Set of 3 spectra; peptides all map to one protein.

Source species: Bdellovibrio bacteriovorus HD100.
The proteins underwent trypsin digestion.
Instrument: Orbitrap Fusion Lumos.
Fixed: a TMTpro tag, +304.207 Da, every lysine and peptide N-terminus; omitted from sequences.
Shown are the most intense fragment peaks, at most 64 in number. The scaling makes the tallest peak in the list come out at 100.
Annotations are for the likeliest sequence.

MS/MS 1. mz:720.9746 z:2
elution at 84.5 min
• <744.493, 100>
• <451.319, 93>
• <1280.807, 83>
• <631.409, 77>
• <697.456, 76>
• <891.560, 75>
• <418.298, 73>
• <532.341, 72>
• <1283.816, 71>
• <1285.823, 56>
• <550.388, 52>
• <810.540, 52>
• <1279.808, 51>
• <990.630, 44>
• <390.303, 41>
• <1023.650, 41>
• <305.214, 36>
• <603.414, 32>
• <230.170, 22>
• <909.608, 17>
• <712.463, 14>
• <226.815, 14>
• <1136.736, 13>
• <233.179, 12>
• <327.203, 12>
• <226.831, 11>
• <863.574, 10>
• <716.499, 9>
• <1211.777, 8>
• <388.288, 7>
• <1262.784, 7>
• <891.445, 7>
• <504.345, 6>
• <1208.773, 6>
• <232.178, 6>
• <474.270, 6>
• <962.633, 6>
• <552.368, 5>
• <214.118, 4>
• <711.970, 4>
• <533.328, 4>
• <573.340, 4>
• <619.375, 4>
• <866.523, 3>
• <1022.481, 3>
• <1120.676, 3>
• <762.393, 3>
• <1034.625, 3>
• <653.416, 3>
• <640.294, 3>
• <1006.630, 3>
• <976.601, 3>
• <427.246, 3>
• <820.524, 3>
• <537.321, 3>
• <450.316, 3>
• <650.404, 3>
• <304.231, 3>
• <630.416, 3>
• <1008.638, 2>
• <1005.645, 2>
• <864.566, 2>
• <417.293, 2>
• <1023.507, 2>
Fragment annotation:
744.493	b4
451.319	y1
631.409	b3
697.456	y3
891.560	b5
418.298	b1
532.341	b2
550.388	y2
810.540	y4
990.630	b6
390.303	a1
1023.650	y6
305.214	tag ion
603.414	a3
909.608	y5
712.463	parent-NH3^2
327.203	int NVL
716.499	a4
504.345	a2
474.270	int NVLF
962.633	a6
214.118	int NV
711.970	parent-H2O^2
1006.630	y6-NH3
Sequences that fit:
  INVLFVK (0.99)

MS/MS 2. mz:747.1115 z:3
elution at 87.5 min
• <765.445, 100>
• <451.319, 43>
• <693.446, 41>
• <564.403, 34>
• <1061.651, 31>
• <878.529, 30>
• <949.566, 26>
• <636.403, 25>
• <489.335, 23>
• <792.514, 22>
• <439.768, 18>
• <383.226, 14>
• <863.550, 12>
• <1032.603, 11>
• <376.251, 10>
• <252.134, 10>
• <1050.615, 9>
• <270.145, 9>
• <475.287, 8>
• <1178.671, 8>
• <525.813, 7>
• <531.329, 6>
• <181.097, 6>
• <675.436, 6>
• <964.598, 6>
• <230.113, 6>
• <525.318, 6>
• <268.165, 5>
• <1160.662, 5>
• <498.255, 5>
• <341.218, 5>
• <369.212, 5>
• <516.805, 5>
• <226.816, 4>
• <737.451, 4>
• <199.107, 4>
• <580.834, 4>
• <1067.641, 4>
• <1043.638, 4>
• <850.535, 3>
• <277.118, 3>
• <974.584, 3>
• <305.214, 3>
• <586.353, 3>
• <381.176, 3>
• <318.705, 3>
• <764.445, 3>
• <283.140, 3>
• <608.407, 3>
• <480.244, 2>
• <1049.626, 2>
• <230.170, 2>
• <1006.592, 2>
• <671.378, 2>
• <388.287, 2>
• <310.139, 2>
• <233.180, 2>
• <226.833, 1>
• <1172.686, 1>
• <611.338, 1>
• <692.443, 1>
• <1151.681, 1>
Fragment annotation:
765.445	b4
451.319	y1
693.446	y3
564.403	y2
1061.651	y7
878.529	b5
949.566	b6
636.403	b3
489.335	b2
792.514	y4
863.550	y5
1032.603	b7-H2O
376.251	b1
252.134	int PTA-H2O
1050.615	b7
270.145	int PTA
1178.671	b8
531.329	y7^2
181.097	int PT-H2O
675.436	y3-H2O
964.598	y6
230.113	int TQ
1160.662	b8-H2O
498.255	int PTAVE
369.212	int PTAV
737.451	a4
199.107	int PT
1043.638	y7-H2O
850.535	a5
277.118	int FE
305.214	tag ion
586.353	y8-H2O^2
608.407	a3
1172.686	y8-NH3
611.338	int PTAVEL
Sequences that fit:
  ALFELATQPTAVELK (0.99)

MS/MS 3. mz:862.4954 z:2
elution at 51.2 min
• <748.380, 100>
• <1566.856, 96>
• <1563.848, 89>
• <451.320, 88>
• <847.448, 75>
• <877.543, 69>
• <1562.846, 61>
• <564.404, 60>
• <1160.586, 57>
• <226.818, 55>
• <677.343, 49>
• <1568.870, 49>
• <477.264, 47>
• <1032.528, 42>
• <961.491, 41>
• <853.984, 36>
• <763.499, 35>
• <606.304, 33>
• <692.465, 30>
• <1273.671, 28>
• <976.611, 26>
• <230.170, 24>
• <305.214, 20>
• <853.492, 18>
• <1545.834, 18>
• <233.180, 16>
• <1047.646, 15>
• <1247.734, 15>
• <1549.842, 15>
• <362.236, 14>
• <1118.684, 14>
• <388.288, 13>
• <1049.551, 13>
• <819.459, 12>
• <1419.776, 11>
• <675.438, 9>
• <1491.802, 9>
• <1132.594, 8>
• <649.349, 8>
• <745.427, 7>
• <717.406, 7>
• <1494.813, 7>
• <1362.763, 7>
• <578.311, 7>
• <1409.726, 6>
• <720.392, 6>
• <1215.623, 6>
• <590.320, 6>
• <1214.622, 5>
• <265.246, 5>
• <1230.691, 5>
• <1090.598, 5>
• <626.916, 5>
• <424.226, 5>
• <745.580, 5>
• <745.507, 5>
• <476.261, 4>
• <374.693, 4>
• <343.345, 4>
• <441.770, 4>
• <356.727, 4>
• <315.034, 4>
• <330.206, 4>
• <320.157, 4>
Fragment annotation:
748.380	b5
451.320	y1
847.448	b6
877.543	y5
564.404	y2
1160.586	b9
677.343	b4
477.264	b2
1032.528	b8
961.491	b7
853.984	parent-NH3^2
763.499	y4
606.304	b3
692.465	y3
1273.671	b10
976.611	y6
305.214	tag ion
853.492	parent-H2O^2
1047.646	y7
1247.734	y9
362.236	b1
1118.684	y8
819.459	a6
675.438	y3-NH3
1132.594	a9
649.349	a4
1362.763	y10
578.311	a3
1230.691	y9-NH3
Sequences that fit:
  GDEAAVNAQLK (0.99)

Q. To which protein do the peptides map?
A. Uncharacterized protein (Bd2456, Q6MKE2).

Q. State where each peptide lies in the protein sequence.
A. ALFELATQPTAVELK (169-183), INVLFVK (193-199), GDEAAVNAQLK (228-238).

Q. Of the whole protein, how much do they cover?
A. Out of 345 residues, 33; that is 10%.